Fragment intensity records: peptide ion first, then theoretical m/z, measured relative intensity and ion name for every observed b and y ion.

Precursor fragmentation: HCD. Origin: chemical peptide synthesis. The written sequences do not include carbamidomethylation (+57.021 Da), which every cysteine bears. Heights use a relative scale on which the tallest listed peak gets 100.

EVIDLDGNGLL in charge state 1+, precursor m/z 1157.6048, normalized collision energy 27
229.1183 41 b2
342.2024 18 b3
457.2293 87 b4
473.2718 8 y5
570.3134 28 b5
588.2988 12 y6
685.3403 53 b6
701.3828 14 y7
742.3618 16 b7
816.4098 9 y8
856.4047 18 b8
913.4261 100 b9
929.4938 12 y9
1026.5103 35 b10

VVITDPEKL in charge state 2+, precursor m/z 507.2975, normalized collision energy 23
132.1019 3 y1
199.1441 51 b2
260.1969 2 y2
312.2282 7 b3
408.2291 13 y7 2+
413.2758 3 b4
457.7633 2 y8 2+
486.2922 15 y4
528.3028 4 b5
601.3192 9 y5
702.3668 32 y6
754.3981 2 b7
815.4509 100 y7
882.4931 2 b8
914.5193 8 y8

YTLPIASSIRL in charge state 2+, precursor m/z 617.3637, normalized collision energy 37
132.1019 2 y1
265.1183 14 b2
288.2030 2 y2
401.2871 2 y3
428.7662 15 y8 2+
488.3191 4 y4
575.3511 15 y5
646.3882 55 y6
759.4723 22 y7
856.5251 100 y8
969.6091 11 y9
1070.6569 3 y10

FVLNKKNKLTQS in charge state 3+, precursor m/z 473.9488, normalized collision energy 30
106.0499 15 y1
234.1084 6 y2
247.1441 24 b2
335.1561 3 y3
409.7402 1 y7 2+
474.2711 24 b4
530.8091 11 y9 2+
587.3511 100 y10 2+
593.8690 5 b10 2+
602.3661 3 b5
636.8853 33 y11 2+
657.8983 5 b11 2+
690.3781 8 y6
818.4730 5 y7
1060.6110 2 y9

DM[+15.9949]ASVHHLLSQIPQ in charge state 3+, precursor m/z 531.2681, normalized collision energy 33
147.0764 25 y1
244.1292 100 y2
263.0696 7 b2
334.1067 3 b3
397.6661 3 b7 2+
454.2082 9 b8 2+
510.7502 12 b9 2+
554.2662 7 b10 2+
618.2955 11 b11 2+
657.2661 1 b6
674.8375 1 b12 2+
794.3250 2 b7
907.4091 2 b8
1020.4931 2 b9

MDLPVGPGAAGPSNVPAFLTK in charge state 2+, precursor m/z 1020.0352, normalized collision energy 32
147.1128 21 y1
247.0747 21 b2
248.1605 24 y2
360.1588 16 b3
361.2445 16 y3
457.2115 17 b4
508.3130 9 y4
556.2800 8 b5
613.3014 6 b6
676.4028 100 y6
713.8881 32 y15 2+
742.3988 31 y16 2+
775.4713 7 y7
838.4128 9 b9
840.4594 36 y18 2+
889.5142 6 y8
897.0015 6 y19 2+
909.4499 7 b10
1073.5990 22 y10
1130.6205 45 y11
1201.6576 29 y12
1272.6947 7 y13
1329.7162 10 y14
1426.7689 24 y15
1483.7904 29 y16
1679.9115 6 y18

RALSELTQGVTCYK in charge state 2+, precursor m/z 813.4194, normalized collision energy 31
147.1128 56 y1
310.1761 100 y2
470.2068 67 y3
478.7616 44 b9 2+
528.2958 22 b10 2+
557.3042 33 b5
571.2545 100 y4
578.8196 33 b11 2+
670.3882 33 b6
727.3444 33 y6
771.4359 44 b7
899.4945 44 b8
956.5160 78 b9
1055.5844 78 b10
1156.6321 56 b11
1316.6627 44 b12
1479.7261 22 b13

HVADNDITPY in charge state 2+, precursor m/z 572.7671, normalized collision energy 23
237.1346 1 b2
279.1339 100 y2
380.1816 10 y3
433.7038 6 b8 2+
652.2686 3 b6
765.3526 9 b7
866.4003 44 b8

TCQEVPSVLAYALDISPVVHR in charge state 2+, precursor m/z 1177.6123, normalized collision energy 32
175.1190 11 y1
262.0856 16 b2
312.1779 8 y2
390.1442 12 b3
411.2463 3 y3
519.1868 58 b4
607.3674 12 y5
618.2552 18 b5
694.3995 18 y6
807.4835 22 y7
868.9883 8 y16 2+
901.4084 6 b8
922.5105 13 y8
1014.4924 3 b9
1035.5946 12 y9
1106.6317 23 y10
1269.6949 18 y11
1340.7321 20 y12
1453.8162 22 y13
1552.8846 4 y14
1639.9166 4 y15
1736.9694 100 y16
1836.0378 4 y17
1965.0804 2 y18

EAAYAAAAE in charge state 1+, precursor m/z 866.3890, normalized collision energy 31
148.0604 8 y1
201.0870 30 b2
219.0975 25 y2
272.1241 100 b3
290.1347 9 y3
361.1718 9 y4
432.2089 7 y5
435.1874 40 b4
506.2245 52 b5
577.2617 69 b6
595.2722 3 y6
648.2988 40 b7
719.3359 5 b8

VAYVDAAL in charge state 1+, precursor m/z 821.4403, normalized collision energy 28
171.1128 5 b2
203.1390 5 y2
334.1761 89 b3
389.2031 6 y4
433.2445 35 b4
488.2715 18 y5
548.2715 38 b5
619.3086 92 b6
651.3348 16 y6
690.3457 100 b7